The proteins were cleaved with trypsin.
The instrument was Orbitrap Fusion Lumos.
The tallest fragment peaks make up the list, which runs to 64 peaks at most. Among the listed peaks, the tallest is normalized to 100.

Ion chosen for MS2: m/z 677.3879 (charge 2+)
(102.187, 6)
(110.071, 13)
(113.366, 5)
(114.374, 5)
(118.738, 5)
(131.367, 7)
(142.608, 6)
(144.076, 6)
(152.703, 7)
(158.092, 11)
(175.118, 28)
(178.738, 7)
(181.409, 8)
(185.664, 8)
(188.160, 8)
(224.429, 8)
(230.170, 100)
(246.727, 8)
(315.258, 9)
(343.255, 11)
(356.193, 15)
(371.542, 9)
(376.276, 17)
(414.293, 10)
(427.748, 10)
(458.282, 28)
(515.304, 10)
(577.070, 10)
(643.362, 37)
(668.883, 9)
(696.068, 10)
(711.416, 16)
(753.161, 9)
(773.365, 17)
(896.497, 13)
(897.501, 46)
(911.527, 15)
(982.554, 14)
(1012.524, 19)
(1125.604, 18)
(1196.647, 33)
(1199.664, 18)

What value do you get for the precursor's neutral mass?
Neutral mass: 1352.761 Da; formula: (m/z − 1.00728) × 2.

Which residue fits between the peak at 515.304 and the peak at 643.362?
The peaks are 128.058 apart, matching glutamine (Q) with residue mass 128.059.

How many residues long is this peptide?
It contains 11 residues.

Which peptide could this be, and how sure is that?
(tmt)-LDGQPLGAPTR, very high, 99%

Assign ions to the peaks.
158.092: y1-NH3; 175.118: y1; 230.170: whole tag; 315.258: a1; 343.255: b1; 356.193: y3-NH3; 458.282: b2; 515.304: b3; 643.362: b4; 711.416: y7; 896.497: y9

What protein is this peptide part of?
Laminin subunit alpha-5 (LAMA5, A0A8C0Z4K3), residues 3378 to 3388.